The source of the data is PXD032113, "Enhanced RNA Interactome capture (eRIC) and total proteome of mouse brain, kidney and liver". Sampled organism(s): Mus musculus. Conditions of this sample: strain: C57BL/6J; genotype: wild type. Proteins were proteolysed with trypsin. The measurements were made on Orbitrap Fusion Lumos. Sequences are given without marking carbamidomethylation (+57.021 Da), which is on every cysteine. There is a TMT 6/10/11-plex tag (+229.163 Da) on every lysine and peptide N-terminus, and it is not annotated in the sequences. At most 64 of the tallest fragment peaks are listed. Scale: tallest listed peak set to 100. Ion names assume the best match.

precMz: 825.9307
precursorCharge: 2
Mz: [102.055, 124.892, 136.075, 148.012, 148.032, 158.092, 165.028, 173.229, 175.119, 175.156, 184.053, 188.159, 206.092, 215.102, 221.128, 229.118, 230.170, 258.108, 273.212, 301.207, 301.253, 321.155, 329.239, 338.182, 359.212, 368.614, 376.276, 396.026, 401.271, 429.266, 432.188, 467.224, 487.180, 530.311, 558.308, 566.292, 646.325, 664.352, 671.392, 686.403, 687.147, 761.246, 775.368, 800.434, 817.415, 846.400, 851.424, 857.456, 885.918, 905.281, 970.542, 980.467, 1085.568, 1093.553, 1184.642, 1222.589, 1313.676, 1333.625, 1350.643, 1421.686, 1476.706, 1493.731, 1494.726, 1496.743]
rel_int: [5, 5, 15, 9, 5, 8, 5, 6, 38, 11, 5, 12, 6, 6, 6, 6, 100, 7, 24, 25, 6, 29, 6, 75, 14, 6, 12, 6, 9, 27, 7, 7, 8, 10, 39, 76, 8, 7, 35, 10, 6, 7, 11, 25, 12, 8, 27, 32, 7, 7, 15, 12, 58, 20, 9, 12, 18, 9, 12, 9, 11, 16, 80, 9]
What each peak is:
- 175.119: y1
- 338.182: y2
- 467.224: y3
- 566.292: y4
- 851.424: y7
- 980.467: y8
- 1093.553: y9
- 1222.589: y10
- 1350.643: y11
- 301.207: b1
- 429.266: b2
- 558.308: b3
- 671.392: b4
- 800.434: b5
- 857.456: b6
- 970.542: b7
- 1085.568: b8
- 1184.642: b9
- 1313.676: b10
- 158.092: y1-NH3
- 321.155: y2-NH3
- 1333.625: y11-NH3
- 273.212: a1
- 401.271: a2
- 530.311: a3
- 817.415: p-NH3 2+
- 215.102: DV internal
- 229.118: LD internal
- 258.108: QE internal
- 102.055: E immonium
- 136.075: Y immonium
- 230.170: cleaved tag
Plausible peptides:
- AQELEGLDVEYR (confidence 99%)
Modified residues: only the fixed ones | Formula: C69[13C]4H116N17[15N]O25 | Theoretical neutral mass: 1649.8464 Da | Share of listed intensity explained: 71% | Cleavages seen: 11 of 11 | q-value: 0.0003 | Order not shown by the fragments: none